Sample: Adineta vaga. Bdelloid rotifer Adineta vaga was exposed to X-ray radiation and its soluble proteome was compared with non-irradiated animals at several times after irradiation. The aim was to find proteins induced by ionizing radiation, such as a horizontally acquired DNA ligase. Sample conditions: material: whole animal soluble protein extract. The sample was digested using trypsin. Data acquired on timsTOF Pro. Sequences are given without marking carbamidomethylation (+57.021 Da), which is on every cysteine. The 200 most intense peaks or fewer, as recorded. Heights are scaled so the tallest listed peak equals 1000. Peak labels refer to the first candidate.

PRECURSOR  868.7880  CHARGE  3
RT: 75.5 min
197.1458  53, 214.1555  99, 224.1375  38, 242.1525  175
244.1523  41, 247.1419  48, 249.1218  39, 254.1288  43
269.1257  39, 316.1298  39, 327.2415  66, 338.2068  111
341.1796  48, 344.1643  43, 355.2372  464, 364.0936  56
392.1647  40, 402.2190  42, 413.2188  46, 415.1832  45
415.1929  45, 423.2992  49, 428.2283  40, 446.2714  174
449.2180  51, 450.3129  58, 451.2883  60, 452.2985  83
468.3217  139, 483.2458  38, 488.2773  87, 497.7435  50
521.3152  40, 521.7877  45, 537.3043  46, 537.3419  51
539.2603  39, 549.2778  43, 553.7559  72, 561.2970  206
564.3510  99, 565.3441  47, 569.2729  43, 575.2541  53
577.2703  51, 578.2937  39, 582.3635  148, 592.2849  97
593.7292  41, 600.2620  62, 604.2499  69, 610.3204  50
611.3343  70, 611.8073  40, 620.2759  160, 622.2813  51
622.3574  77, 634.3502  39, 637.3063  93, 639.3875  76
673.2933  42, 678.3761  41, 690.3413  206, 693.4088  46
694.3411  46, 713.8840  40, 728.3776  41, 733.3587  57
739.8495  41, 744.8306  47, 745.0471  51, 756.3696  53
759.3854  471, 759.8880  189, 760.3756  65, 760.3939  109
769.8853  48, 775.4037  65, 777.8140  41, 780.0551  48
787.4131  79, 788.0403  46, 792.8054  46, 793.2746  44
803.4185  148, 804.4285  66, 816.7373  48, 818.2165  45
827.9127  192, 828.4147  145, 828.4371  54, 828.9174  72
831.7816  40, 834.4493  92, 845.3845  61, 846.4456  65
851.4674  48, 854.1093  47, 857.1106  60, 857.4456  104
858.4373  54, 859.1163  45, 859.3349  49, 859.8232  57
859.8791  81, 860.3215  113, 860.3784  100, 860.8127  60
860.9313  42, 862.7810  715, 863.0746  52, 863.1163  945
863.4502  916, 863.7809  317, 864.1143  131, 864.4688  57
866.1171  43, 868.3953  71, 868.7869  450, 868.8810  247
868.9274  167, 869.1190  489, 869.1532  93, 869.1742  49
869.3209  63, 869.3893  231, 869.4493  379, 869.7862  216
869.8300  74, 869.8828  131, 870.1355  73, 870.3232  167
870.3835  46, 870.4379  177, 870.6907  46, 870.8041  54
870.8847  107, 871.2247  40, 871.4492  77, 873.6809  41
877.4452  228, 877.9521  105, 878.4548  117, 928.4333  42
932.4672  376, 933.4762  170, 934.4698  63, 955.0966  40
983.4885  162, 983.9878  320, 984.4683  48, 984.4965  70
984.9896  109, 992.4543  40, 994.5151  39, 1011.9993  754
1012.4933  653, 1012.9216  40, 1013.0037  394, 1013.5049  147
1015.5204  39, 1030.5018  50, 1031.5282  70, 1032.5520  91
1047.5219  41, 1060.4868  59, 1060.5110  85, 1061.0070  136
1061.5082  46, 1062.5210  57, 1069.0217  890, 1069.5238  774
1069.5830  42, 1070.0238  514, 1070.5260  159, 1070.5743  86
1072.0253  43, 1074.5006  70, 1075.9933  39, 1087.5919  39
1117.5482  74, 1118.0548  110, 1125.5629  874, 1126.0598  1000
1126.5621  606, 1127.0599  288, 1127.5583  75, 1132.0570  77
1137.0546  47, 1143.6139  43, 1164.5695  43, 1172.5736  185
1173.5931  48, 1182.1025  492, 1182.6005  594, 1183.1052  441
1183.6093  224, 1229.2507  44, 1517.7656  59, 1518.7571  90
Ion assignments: 446.2714 is y4 | 561.2970 is y5 | 690.3413 is y6 | 803.4185 is y7 | 402.2190 is y7^2 | 932.4672 is y8 | 1031.5282 is y9 | 1517.7656 is y14 | 759.3854 is y14^2 | 827.9127 is y15^2 | 877.4452 is y16^2 | 983.4885 is y18^2 | 1011.9993 is y19^2 | 1069.0217 is y20^2 | 1125.5629 is y21^2 | 1182.1025 is y22^2 | 242.1525 is b2 | 355.2372 is b3 | 468.3217 is b4 | 582.3635 is b5 | 639.3875 is b6 | 851.4674 is b8 | 1087.5919 is b10 | 713.8840 is b14^2 | 787.4131 is b15^2 | 1060.5110 is y20-17^2 | 1173.5931 is y22-17^2 | 224.1375 is b2-18 | 338.2068 is b3-17 | 450.3129 is b4-18 | 451.2883 is b4-17 | 564.3510 is b5-18 | 565.3441 is b5-17 | 622.3574 is b6-17 | 834.4493 is b8-17 | 1069.5830 is b10-18 | 1070.5743 is b10-17 | 828.4371 is b16-17^2 | 214.1555 is a2 | 327.2415 is a3 | 862.7810 is precursor-18^3 | 868.7869 is precursor^3 | 269.1257 is int NGP | 415.1832 is int LEDG | 449.2180 is int PDVH | 759.8880 is y14^2+i | 760.3939 is y14^2+2i | 804.4285 is y7+i | 828.4147 is y15^2+i | 828.9174 is y15^2+2i | 863.1163 is precursor-18^3+i | 863.4502 is precursor-18^3+2i | 863.7809 is precursor-18^3+3i | 869.1190 is precursor^3+i | 877.9521 is y16^2+i | 878.4548 is y16^2+2i | 933.4762 is y8+i | 983.9878 is y18^2+i | 984.4965 is y18^2+2i | 984.9896 is y18^2+3i | 1012.4933 is y19^2+i | 1013.0037 is y19^2+2i | 1013.5049 is y19^2+3i | 1061.0070 is y20-17^2+i | 1061.5082 is y20-17^2+2i | 1069.5238 is y20^2+i | 1070.0238 is y20^2+2i | 1070.5260 is y20^2+3i | 1126.0598 is y21^2+i | 1126.5621 is y21^2+2i | 1127.0599 is y21^2+3i | 1182.6005 is y22^2+i | 1183.1052 is y22^2+2i | 1183.6093 is y22^2+3i | 1518.7571 is y14+i
Call: QLILNGPDVHPGANFVELEDGTIR (0.99)
Molecular formula: C115H182N32O37
Theoretical neutral mass: 2603.3344 Da
Precursor error: +3.0 ppm
Backbone bonds with an ion: 15 of 23
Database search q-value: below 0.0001
Observed mass: 2603.342 Da